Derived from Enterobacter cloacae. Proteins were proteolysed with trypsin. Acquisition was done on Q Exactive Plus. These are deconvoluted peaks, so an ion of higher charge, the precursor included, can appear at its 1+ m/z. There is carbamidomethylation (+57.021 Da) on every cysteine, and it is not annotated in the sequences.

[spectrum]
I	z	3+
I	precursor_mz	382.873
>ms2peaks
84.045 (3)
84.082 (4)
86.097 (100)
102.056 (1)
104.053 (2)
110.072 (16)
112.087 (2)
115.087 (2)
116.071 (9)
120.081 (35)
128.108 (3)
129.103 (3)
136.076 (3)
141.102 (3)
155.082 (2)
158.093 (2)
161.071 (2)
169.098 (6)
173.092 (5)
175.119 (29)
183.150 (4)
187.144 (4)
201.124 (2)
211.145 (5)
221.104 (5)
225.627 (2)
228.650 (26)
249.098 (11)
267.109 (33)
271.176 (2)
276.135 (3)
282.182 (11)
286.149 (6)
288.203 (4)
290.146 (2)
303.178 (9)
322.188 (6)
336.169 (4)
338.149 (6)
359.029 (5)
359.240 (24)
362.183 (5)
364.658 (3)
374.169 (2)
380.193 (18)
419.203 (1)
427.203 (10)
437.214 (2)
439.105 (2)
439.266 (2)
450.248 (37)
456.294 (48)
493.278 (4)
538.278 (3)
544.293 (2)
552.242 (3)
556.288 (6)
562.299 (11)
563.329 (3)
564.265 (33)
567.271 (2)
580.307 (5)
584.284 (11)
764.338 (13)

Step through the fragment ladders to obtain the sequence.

The neutral mass of the precursor (m/z 382.873, 3+) is 1145.597 Da.

With water plus a proton (19.018) as the starting point, the y ladder from the C-terminus reads:
y1 175.119: +156.101 = R
y2 303.178: +128.059 = Q
y3 450.248: +147.070 = F
y4 563.329: +113.081 = L/I
From: last y ion; to: whole peptide (MH+); difference: 583.28 = a gap, not read here

b series (read from the N-terminus; start 1.007, a proton):
b2 267.109: +266.102 = possibly E + H
b3 380.193: +113.084 = L/I
b4 437.214: +57.021 = G
b5 584.284: +147.070 = F

Result: [gap 266.102]LGFLFQR, incomplete where a mass is shown. I and L are not distinguished.

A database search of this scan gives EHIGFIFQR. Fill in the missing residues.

- EH: calculated 266.102, observed 266.102
Calculated mass 1145.598 Da; observed 1145.597 Da.

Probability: 99%
Peak identities: 84.05 imm(E-H2O); 86.10 imm(L/I); 102.06 a1; 110.07 imm(H); 112.09 imm(R-NH3); 120.08 imm(F); 158.09 y1-NH3; 175.12 y1; 225.63 y3^2; 249.10 b2-H2O; 267.11 b2; 276.14 FQ internal; 286.15 y2-NH3; 303.18 y2; 362.18 b3-H2O; 380.19 b3; 419.20 b4-H2O; 437.21 b4; 450.25 y3; 556.29 a5; 563.33 y4; 584.28 b5